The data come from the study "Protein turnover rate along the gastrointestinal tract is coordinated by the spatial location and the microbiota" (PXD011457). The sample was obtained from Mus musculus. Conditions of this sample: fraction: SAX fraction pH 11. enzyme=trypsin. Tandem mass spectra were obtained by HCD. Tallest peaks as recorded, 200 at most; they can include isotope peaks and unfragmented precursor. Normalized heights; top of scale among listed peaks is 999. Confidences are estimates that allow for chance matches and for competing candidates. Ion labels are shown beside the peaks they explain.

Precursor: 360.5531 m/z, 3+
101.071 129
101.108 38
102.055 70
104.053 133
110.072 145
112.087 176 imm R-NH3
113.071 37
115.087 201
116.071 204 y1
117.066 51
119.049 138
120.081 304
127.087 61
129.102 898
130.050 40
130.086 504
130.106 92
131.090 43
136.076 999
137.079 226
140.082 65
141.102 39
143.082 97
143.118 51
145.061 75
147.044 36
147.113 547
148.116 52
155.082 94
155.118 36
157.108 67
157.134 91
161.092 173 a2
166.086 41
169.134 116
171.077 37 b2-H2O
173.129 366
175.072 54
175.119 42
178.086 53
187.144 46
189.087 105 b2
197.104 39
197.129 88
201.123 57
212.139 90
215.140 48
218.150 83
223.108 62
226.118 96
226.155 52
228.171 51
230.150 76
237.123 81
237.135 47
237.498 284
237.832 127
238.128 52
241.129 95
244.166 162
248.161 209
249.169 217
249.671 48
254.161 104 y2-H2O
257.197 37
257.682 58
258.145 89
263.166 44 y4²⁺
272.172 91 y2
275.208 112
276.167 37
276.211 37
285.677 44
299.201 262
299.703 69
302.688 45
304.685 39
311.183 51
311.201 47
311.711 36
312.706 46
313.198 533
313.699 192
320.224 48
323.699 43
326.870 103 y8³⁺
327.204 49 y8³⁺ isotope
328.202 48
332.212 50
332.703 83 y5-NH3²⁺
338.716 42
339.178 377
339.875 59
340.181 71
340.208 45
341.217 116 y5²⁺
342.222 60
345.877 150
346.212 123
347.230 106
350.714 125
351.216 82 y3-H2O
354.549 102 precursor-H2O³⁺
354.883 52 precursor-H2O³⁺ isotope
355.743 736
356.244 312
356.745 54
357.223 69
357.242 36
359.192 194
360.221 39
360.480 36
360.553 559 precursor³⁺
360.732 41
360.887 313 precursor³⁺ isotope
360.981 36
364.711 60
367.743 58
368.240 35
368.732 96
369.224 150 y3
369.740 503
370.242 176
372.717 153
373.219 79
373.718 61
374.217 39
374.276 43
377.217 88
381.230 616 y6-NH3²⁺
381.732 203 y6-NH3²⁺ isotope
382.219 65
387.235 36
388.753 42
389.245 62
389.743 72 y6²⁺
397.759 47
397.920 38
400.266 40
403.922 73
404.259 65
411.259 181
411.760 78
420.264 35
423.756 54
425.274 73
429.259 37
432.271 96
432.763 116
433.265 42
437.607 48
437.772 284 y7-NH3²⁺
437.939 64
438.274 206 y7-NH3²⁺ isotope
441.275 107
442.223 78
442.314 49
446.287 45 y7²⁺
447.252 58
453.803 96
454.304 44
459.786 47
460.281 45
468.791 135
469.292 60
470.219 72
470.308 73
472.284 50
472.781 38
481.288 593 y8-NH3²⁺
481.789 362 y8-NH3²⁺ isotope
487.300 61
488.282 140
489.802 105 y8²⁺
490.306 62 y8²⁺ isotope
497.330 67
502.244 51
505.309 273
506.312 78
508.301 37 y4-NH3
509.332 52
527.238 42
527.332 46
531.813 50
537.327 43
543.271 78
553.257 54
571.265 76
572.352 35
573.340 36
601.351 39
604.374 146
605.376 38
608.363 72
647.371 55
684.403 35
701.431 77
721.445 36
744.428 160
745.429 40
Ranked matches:
1) TSLPRRPRP 0.99
Mods: none; Formula: C46H82N18O12; Share of listed intensity explained: 22%; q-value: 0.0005; Observed mass: 1078.637 Da